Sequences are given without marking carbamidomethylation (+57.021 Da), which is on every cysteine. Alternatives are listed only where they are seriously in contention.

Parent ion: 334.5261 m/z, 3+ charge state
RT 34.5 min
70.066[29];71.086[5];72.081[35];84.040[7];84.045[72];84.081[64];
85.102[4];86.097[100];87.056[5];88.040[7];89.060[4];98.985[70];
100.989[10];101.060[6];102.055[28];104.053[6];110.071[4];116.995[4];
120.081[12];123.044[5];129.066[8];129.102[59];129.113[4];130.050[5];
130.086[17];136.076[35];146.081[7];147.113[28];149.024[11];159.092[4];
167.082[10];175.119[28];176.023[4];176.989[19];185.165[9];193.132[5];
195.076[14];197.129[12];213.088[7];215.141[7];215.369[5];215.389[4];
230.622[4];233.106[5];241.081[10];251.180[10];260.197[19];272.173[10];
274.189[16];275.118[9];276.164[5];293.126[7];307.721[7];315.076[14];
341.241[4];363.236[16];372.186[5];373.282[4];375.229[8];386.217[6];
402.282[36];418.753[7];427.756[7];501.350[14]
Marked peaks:
ion	m/z
y1 +R	175.119
y2 +V	274.189
y3 +K	402.282
y4 +V	501.350
y4²⁺	251.180
y5²⁺ +L	307.721
y3-NH3²⁺	193.132
y6-H2O²⁺	363.236
y7-H2O²⁺	427.756
b2-H2O	241.081
a1	102.055
Imm-V	72.081
Imm-E-H2O	84.045
Imm-K-NH3	84.081
Imm-L/I	86.097
Imm-R	129.113
Candidates, best first: {"EEELVKVR": 0.99}
PTMs: none
Formula: C43H76N12O15
Theoretical neutral mass: 1000.5553 Da
Precursor error: +1.2 ppm
Share of listed intensity explained: 45%
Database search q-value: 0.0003

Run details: Biological source: Homo sapiens. Conditions of this sample: strain: Saos-2; material: cells; extract: co-immunoprecipitate. The protein sample was treated with trypsin for digestion. Mass spectrometer: Q Exactive HF. Fragmentation method: HCD.